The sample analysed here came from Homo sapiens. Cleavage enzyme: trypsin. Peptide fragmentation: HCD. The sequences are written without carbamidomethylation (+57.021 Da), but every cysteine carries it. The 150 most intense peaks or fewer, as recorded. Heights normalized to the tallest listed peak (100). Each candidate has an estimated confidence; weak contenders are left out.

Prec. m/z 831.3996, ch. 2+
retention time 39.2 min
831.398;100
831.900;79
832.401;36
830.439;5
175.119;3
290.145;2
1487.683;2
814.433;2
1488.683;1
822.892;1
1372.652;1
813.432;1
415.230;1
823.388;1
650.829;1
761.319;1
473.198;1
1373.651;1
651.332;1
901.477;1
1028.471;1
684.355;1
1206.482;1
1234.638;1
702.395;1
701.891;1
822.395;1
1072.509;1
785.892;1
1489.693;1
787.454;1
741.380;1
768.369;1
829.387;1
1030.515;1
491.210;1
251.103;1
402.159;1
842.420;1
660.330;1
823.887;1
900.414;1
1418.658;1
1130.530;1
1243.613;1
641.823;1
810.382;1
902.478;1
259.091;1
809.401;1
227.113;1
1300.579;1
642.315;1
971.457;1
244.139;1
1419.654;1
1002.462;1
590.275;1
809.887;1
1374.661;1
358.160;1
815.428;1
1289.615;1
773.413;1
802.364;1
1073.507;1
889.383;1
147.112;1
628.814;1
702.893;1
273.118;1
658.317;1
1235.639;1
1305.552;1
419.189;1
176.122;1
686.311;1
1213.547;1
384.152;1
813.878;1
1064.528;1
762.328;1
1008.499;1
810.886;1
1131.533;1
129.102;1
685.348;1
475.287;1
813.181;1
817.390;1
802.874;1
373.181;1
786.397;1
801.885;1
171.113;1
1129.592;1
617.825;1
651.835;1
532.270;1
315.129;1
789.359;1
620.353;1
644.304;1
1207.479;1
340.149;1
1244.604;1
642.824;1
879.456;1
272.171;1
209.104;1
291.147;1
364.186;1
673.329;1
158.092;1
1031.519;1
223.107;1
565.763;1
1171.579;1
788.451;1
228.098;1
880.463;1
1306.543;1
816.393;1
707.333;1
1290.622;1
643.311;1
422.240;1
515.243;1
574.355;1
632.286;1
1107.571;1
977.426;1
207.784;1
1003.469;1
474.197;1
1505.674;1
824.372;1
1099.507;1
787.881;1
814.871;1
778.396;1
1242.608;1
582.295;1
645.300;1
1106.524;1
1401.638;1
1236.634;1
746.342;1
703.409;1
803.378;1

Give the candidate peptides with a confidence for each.
SRECVEQLQLEDR
Estimated confidence: 0.99

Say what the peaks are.
  831.398 parent^2
  831.900 parent^2 isotope
  832.401 parent^2 2nd isotope
  175.119 y1
  290.145 y2
  1487.683 b12
  1488.683 b12 isotope
  822.892 parent-NH3^2
  1372.652 b11
  823.388 parent-NH3^2 isotope
  761.319 b6
  1373.651 b11 isotope
  901.477 y7
  822.395 parent-H2O^2
  1489.693 b12 2nd isotope
  1030.515 y8
  402.159 y3-NH3
  660.330 y5
  823.887 parent-NH3^2 2nd isotope
  1418.658 y11
  1130.530 b9
  1243.613 b10
  902.478 y7 isotope
  227.113 b2-NH3
  642.315 y5-H2O
  244.139 b2
  1419.654 y11 isotope
  1002.462 b8
  1374.661 b11 2nd isotope
  358.160 internal LED
  1289.615 y10
  773.413 y6
  889.383 b7
  273.118 y2-NH3
  419.189 y3
  176.122 y1 isotope
  762.328 b6 isotope
  1131.533 b9 isotope
  373.181 b3
  1129.592 y9
  532.270 y4
  340.149 internal LED-H2O
  291.147 y2 isotope
  158.092 y1-NH3
  1031.519 y8 isotope
  565.763 b9^2
  1290.622 y10 isotope
  515.243 y4-NH3
  632.286 b5
  1003.469 b8 isotope
  787.881 y12^2
  1401.638 y11-NH3

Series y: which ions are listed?
y1, y2, y3, y4, y5, y6, y7, y8, y9, y10, y11 and y12.